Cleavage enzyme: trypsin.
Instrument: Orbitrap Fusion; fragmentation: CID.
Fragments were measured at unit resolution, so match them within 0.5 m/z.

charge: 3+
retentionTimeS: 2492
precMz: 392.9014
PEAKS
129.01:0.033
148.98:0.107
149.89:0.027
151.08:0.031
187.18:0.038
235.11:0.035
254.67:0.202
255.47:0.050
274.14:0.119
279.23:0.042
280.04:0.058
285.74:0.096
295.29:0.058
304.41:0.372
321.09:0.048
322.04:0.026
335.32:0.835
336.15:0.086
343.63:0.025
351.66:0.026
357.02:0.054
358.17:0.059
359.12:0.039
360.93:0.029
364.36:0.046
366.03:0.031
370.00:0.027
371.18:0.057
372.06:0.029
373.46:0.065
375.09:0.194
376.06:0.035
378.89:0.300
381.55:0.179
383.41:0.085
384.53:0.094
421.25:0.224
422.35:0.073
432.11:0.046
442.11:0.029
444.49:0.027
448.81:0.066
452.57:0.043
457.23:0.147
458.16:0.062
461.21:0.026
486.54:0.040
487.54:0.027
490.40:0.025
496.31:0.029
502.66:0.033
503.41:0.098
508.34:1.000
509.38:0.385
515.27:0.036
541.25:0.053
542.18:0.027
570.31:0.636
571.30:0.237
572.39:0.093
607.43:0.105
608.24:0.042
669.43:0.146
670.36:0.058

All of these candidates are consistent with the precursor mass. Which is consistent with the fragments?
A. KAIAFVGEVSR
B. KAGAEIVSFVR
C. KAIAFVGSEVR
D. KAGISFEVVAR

KAGAEIVSFVR, listed as B.

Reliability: confident, 99%
Ions assigned: 254.67 y4(2+), 274.14 y2, 285.74 b6(2+), 304.41 y5(2+), 335.32 b7(2+), 378.89 b8(2+), 421.25 y3, 422.35 y3 M+1, 457.23 b5, 458.16 b5 M+1, 508.34 y4, 509.38 y4 M+1, 570.31 b6, 571.30 b6 M+1, 607.43 y5, 608.24 y5 M+1, 669.43 b7, 670.36 b7 M+1